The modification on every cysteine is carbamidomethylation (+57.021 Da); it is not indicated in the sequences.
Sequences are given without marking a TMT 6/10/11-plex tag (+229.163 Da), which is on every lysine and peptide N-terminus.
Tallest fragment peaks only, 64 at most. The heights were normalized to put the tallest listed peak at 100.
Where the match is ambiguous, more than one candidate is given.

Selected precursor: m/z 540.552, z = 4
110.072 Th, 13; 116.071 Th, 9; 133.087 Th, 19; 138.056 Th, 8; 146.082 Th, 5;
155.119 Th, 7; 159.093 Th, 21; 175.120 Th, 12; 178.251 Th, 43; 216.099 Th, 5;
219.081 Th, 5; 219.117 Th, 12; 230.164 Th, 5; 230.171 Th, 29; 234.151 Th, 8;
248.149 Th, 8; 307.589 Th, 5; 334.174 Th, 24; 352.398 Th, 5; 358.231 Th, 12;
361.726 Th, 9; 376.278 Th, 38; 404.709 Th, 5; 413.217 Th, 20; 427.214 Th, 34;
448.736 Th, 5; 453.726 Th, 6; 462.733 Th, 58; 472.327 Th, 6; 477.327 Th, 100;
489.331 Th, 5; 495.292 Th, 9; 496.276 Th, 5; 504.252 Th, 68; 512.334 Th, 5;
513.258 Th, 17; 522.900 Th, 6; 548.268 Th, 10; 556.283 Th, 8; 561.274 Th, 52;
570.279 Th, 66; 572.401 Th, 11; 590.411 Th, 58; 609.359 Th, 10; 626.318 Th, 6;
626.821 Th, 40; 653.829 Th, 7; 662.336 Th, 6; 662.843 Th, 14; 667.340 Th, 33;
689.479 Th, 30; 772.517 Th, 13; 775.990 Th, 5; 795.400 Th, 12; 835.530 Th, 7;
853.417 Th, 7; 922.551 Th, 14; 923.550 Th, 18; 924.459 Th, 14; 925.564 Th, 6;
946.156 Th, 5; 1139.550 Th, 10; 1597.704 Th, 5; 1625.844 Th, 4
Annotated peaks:
- 110.072: immonium H
- 159.093: immonium W
- 216.099: int TN
- 219.081: int AM(ox)
- 230.164: y2-18^2
- 230.171: tag ion
- 248.149: b2^2
- 334.174: b4^2
- 358.231: b1
- 376.278: y1
- 427.214: b5^2
- 453.726: b6-18^2
- 462.733: b6^2
- 477.327: y2
- 495.292: b2
- 504.252: b7-18^2
- 513.258: b7^2
- 561.274: b8-18^2
- 570.279: b8^2
- 572.401: y3-18
- 590.411: y3
- 609.359: y9-18^2
- 626.821: b9^2
- 653.829: b10-17^2
- 662.336: b10^2
- 667.340: b4
- 689.479: y4
- 772.517: y5-64
- 853.417: b5
- 924.459: b6
- 1139.550: b8
Candidate peptides:
1) QHGDWATNLAM(ox)VLTK, probability 0.99
Chemical formula: C90[13C]8H157N23[15N]2O27S | Matched intensity: 72% | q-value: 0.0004 | Source protein: Arginine--tRNA ligase (argS, B8FZ89) | Location: 45-59

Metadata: The specimen is from Desulfitobacterium hafniense DCB-2. The proteins had been digested by trypsin. Acquired on Orbitrap Fusion Lumos with HCD.